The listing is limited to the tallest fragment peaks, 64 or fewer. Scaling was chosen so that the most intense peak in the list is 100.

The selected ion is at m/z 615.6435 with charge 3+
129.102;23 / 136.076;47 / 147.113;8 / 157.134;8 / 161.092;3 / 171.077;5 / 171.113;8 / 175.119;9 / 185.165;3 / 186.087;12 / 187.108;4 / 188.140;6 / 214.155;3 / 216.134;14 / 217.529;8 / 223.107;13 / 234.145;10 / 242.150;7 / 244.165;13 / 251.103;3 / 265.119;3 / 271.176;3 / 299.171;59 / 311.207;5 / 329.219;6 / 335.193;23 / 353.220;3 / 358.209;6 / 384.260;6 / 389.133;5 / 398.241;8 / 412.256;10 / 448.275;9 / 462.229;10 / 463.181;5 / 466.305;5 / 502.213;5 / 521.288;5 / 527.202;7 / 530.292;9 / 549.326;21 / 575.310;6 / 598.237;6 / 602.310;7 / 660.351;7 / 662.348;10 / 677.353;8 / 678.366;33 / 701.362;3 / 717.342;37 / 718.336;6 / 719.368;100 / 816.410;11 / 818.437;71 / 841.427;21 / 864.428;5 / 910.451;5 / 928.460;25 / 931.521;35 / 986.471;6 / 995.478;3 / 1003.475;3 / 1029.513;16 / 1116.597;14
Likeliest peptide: SKLSADDVTSYETITSK, probability 0.99
Chemical formula: C78H129N19O32
Share of listed intensity explained: 41%
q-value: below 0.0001
Protein match: Maltose/maltodextrin ABC transporter, sugar-binding protein MalX (malX, Q8DT28)
Protein's organism: Streptococcus mutans
Observed mass: 1843.909 Da
Residues the ladder does not order: S1-K2, S4-D6
Identified fragments:
| m/z | ion |
|---|---|
| 136.076 | imm(Y) |
| 717.342 | b7 |
| 678.366 | y6 |
| 928.460 | y8 |
| 335.193 | y3 |
| 129.102 | y1-H2O |
| 549.326 | y5 |
| 841.427 | y7 |
| 1029.513 | y9 |
| 216.134 | b2 |
| 816.410 | b8 |
| 234.145 | y2 |
| 448.275 | y4 |
| 147.113 | y1 |
| 398.241 | b4-H2O |
| 602.310 | b6 |
| 660.351 | y6-H2O |
| 188.140 | a2 |
| 329.219 | b3 |
| 986.471 | b10-H2O |
| 389.133 | SADD internal |
| 910.451 | y8-H2O |
| 311.207 | b3-H2O |

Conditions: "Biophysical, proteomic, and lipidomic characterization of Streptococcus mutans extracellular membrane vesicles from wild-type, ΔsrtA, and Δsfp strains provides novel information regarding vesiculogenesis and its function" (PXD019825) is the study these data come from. The sample originates from Streptococcus mutans serotype C. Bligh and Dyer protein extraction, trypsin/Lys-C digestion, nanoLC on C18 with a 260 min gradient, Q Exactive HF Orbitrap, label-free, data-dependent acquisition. Sample conditions: material: cytoplasmic membrane; medium: Terleckyj defined medium; genotype: sfp deletion. Enzyme: trypsin. Spectra were acquired on Q Exactive HF.